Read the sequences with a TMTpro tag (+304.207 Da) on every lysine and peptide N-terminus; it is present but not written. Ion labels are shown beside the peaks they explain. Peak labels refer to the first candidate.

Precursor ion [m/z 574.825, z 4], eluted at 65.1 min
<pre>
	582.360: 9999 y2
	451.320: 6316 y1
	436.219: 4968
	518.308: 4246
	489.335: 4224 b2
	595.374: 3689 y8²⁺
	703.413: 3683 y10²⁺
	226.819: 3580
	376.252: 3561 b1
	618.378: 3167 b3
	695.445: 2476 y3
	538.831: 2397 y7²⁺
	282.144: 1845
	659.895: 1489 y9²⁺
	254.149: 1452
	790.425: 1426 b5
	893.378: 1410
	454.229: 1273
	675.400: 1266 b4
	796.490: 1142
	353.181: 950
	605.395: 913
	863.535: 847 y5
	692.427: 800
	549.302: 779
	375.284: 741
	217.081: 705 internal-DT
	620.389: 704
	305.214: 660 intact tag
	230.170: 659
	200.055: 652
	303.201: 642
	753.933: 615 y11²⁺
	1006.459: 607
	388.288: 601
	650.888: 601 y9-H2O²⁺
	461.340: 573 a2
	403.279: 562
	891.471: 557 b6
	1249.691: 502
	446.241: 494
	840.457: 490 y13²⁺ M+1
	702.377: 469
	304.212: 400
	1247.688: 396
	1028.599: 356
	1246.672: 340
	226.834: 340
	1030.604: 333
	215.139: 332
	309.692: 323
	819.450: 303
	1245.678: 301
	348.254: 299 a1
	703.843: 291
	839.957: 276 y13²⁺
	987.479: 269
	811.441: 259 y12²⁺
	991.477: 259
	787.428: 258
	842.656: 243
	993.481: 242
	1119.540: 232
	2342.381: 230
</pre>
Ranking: {"ALEGDTSEIGRPAIMK": "99%"}
Chemical formula: C87[13C]14H172N22[15N]4O31S
Matched intensity: 58%
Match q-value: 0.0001
Protein: Elongation factor Tu (tuf, Q6MJ00)
Position in protein: 178-193
Residues whose order the peaks leave open: G10-R11, P12-A13

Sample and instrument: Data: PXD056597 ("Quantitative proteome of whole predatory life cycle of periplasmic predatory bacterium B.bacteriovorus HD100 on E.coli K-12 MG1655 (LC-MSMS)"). This sample is of Bdellovibrio bacteriovorus HD100 origin. Enzyme used for proteolysis: trypsin. Which instrument? Orbitrap Fusion Lumos.